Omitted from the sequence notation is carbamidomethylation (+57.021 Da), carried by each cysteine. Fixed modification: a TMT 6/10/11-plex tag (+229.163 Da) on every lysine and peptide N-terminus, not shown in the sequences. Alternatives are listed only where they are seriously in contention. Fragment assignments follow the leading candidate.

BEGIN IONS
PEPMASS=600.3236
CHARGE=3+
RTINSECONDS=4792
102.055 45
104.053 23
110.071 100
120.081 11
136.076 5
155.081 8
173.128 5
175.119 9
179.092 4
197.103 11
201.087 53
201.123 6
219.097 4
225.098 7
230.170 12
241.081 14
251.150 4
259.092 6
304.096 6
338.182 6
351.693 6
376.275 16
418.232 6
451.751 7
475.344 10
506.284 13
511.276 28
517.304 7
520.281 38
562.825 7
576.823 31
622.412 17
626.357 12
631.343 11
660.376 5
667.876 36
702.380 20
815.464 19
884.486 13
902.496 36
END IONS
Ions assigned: 219.097 = y2 +EA | 418.232 = b2 +GM | 517.304 = b3 +V | 631.343 = b4 +N | 702.380 = b5 +A | 815.464 = b6 +I | 902.496 = b7 +S | 520.281 = b8 2+ +H | 576.823 = b9 2+ +L | 626.357 = b10 2+ +V | 201.087 = y2-H2O | 884.486 = b7-H2O | 511.276 = b8-H2O 2+ | 667.876 = b11-H2O 2+ | 173.128 = internal IS-CO | 197.103 = internal SH-CO | 201.123 = internal IS | 225.098 = internal SH | 241.081 = internal EE-H2O | 251.150 = internal HL | 259.092 = internal EE | 338.182 = internal ISH | 102.055 = imm(E) | 104.053 = imm(M) | 110.071 = imm(H) | 230.170 = cleaved tag
Peptide call: GMVNAISHLVTVEEA
How sure: confident, 99%
Mods: only the fixed ones
Formula: C75[13C]4H132N19[15N]O25S
Precursor mass error: -0.4 ppm
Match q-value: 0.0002

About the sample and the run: Protein cleavage by trypsin. Instrument used: Q Exactive. Fragmentation used: HCD.